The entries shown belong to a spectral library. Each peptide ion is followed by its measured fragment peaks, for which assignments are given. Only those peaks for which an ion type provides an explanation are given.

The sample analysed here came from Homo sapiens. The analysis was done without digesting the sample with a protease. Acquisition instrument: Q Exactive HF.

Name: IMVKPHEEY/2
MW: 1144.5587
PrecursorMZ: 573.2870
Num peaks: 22
84.045 51 E-H2O immonium
84.081 76 K-NH3 immonium
86.097 928 L/I immonium
104.053 81 M immonium
110.072 97 H immonium
136.076 300 Y immonium
182.081 496 y(1)+
217.137 983 a(2)+
228.171 75 internal VK
235.119 233 internal PH
245.132 431 b(2)+
293.113 255 y(2)-H2O+
364.162 84 internal PHE
418.228 86 b(7)++
493.206 177 internal PHEE
577.227 147 y(4)+
674.279 999 y(5)+
706.408 37 b(6)+
802.375 360 y(6)+
901.443 718 y(7)+
964.494 149 b(8)+
1032.484 506 y(8)+
Reliability: almost certain, 99%

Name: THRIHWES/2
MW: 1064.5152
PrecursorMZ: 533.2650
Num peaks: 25
74.061 61 a(1)+
84.045 21 E-H2O immonium
86.097 27 L/I immonium
102.055 20 E immonium
106.050 28 y(1)+
110.072 103 H immonium
112.087 24 R-NH3 immonium
159.092 824 W immonium
217.082 82 y(2)-H2O+
239.114 100 b(2)+
288.135 96 internal WE-CO
316.129 97 internal WE
324.146 23 internal HW
395.215 153 b(3)+
480.304 23 a(4)+
508.301 38 b(4)+
544.308 38 internal HRIH
558.233 23 y(4)+
617.362 448 a(5)+
645.358 999 b(5)+
803.440 308 a(6)+
827.415 46 y(6)+
831.429 252 b(6)+
960.478 237 b(7)+
964.473 58 y(7)+
Reliability: almost certain, 99%

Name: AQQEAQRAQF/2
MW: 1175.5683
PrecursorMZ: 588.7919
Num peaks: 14
84.045 133 E-H2O immonium
101.072 244 Q immonium
120.081 49 F immonium
166.086 60 y(1)+
200.103 707 b(2)+
276.134 39 y(2)-H2O+
329.146 49 internal QEA
649.342 115 y(5)+
720.379 524 y(6)+
812.405 123 b(7)+
849.419 489 y(7)+
883.440 88 b(8)+
959.472 350 y(8)-H2O+
977.482 999 y(8)+
Reliability: almost certain, 99%

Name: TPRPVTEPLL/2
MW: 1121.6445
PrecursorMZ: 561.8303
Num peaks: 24
84.045 12 E-H2O immonium
86.097 99 L/I immonium
102.056 16 E immonium
132.102 55 y(1)+
183.150 128 internal PL-CO
199.108 10 b(2)+
211.145 149 internal PL
227.103 28 internal EP
245.187 33 y(2)+
328.151 21 internal TEP
342.239 155 y(3)+
355.209 19 b(3)+
496.284 11 b(9)++
551.331 88 b(5)+
634.369 55 b(6)-H2O+
652.380 70 b(6)+
680.373 24 internal PRPVTE
753.428 87 a(7)+
763.409 122 b(7)-H2O+
781.422 999 b(7)+
860.466 71 b(8)-H2O+
878.475 226 b(8)+
963.567 38 a(9)+
991.559 104 b(9)+
Reliability: almost certain, 99%

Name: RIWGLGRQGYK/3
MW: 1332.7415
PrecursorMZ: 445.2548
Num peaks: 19
129.102 279 y(1)-H2O+
130.086 186 y(1)-NH3+
136.076 715 Y immonium
147.113 104 y(1)+
159.092 40 W immonium
270.192 20 b(2)+
420.251 77 b(7)++
484.283 21 b(8)++
504.281 17 b(9)-NH3++
513.294 132 b(4)+
626.376 29 b(5)+
691.350 22 y(6)-NH3+
708.377 95 y(6)+
878.477 18 y(8)+
996.582 177 a(9)+
1024.579 523 b(9)+
1159.647 999 a(10)+
1187.643 160 b(10)+
1333.747 514 parent+
Reliability: almost certain, 99%

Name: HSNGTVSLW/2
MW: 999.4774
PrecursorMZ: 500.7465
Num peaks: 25
72.082 263 V immonium
86.097 999 L/I immonium
110.072 243 H immonium
159.092 352 W immonium
173.129 148 internal TV-CO
201.123 58 internal TV
205.097 815 y(1)+
225.098 173 b(2)+
249.108 35 b(5)++
318.181 93 y(2)+
321.132 31 b(3)-H2O+
333.154 32 b(7)-H2O++
339.141 22 b(3)+
342.159 29 b(7)++
396.161 23 b(4)+
469.216 23 a(5)+
479.200 246 b(5)-H2O+
497.209 315 b(5)+
568.286 42 a(6)+
578.268 145 b(6)-H2O+
596.280 250 b(6)+
655.318 30 a(7)+
665.301 569 b(7)-H2O+
683.310 226 b(7)+
778.385 47 b(8)-H2O+
Reliability: almost certain, 99%